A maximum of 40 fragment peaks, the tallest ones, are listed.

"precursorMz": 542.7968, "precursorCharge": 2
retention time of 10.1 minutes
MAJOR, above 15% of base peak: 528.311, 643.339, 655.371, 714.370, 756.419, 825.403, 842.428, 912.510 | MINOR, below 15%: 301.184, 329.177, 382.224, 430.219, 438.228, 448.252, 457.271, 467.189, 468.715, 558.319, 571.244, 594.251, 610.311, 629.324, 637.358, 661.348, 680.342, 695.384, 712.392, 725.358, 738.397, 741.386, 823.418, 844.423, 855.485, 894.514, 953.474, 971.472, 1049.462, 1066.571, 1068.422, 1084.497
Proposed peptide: ATGVTPTPAAAK, probability 99%
Molecular formula: C47H81N13O16
Calculated mass: 1083.5924 Da
Share of listed intensity explained: 56%
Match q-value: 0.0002
Source protein: Uncharacterized protein (PDIGIT_LOCUS4082, A0A9W4U9V1)
Protein's organism: Periconia digitata
Measured neutral mass: 1083.579 Da
Peaks accounted for: a4 at 301.184, b4 at 329.177, b5 at 430.219, int(PTPAA) at 438.228, y5 at 457.271, y6 at 558.319, b7-H2O at 610.311, y7-H2O at 637.358, y7 at 655.371, y8 at 756.419, y9 at 855.485, y10 at 912.510
Probable co-eluting peptide: LEQADPAVNK (2+), giving y5 at 528.311, y6 at 643.339, y7 at 714.370, y8 at 842.428, y9 at 971.472

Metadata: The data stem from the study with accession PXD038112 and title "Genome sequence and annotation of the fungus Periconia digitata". Species of origin: Periconia digitata. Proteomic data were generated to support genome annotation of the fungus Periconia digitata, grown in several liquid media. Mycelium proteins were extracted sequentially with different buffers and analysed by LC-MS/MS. Sample details: strain: Y3 (CNCM I-4278); material: mycelium. Digest: trypsin. Instrument used: timsTOF Pro.